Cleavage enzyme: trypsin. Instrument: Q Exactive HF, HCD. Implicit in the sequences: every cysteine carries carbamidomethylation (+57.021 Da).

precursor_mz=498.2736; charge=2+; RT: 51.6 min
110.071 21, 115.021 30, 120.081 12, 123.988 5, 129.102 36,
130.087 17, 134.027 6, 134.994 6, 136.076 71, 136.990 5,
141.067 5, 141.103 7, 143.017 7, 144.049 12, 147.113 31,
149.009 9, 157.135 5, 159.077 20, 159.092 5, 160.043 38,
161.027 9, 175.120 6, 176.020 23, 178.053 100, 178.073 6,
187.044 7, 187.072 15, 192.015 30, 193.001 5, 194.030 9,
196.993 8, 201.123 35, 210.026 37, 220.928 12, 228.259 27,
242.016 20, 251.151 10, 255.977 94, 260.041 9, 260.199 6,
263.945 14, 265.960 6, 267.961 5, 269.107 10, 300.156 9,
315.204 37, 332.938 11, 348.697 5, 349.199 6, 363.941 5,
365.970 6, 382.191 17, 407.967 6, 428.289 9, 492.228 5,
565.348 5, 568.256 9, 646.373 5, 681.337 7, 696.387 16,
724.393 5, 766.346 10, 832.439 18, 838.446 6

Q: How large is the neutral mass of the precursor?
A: The neutral mass is 994.533 Da, from (m/z − 1.00728) × 2.

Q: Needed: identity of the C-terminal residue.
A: Lysine, K.

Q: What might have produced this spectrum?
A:
1. DAIMHLPAK - very high

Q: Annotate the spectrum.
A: {"110.071": "imm. H", "129.102": "y1-H2O", "130.087": "y1-NH3", "147.113": "y1", "159.077": "a2", "187.072": "b2", "201.123": "y2-NH3", "300.156": "b3", "315.204": "y3", "348.697": "y6(2+)", "382.191": "int(IMH)", "428.289": "y4", "565.348": "y5", "568.256": "b5", "681.337": "b6", "696.387": "y6"}

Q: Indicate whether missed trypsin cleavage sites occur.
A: No site was missed.

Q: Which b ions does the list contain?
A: b2, b3, b5 and b6.